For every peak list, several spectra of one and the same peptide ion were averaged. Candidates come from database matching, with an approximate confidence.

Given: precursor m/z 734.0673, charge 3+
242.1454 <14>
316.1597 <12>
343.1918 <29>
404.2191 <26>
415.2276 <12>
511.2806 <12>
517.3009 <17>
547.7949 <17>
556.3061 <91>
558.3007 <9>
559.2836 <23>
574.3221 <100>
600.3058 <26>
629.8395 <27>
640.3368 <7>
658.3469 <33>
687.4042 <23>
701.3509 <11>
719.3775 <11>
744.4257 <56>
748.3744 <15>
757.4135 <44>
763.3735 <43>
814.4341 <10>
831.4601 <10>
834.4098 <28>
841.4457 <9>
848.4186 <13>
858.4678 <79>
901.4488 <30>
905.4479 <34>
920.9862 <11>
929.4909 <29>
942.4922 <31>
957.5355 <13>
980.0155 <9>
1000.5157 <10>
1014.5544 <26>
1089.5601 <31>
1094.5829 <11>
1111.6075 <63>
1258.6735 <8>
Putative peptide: AAVTPAFVGQFPGVNGLGISAAR
Conf.: 99%
Modifications: none | Chemical formula: C100H158N28O28 | Backbone bonds with an ion: 16 of 22 | Stretches of unproven order: A1-V3, P5-A6, S20-R23
Peak identities: 574.3221: y6; 556.3061: y12^2; 858.4678: y9; 1111.6075: y12; 744.4257: y8; 757.4135: b8; 658.3469: b7; 942.4922: b10; 1089.5601: b11; 343.1918: b4; 929.4909: y19^2; 629.8395: y13^2; 1014.5544: y11; 600.3058: PAFVGQ internal; 404.2191: y4; 687.4042: y7; 517.3009: y5; 547.7949: y12-NH3^2; 242.1454: b3; 957.5355: y10; 316.1597: PAF internal; 511.2806: b6; 415.2276: PAFV internal; 1094.5829: y12-NH3; 814.4341: b9; 980.0155: y20^2; 841.4457: y9-NH3; 1258.6735: y13; 640.3368: b7-H2O

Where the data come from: The sample under study is from Zea mays. Note that fragmentation was by CID.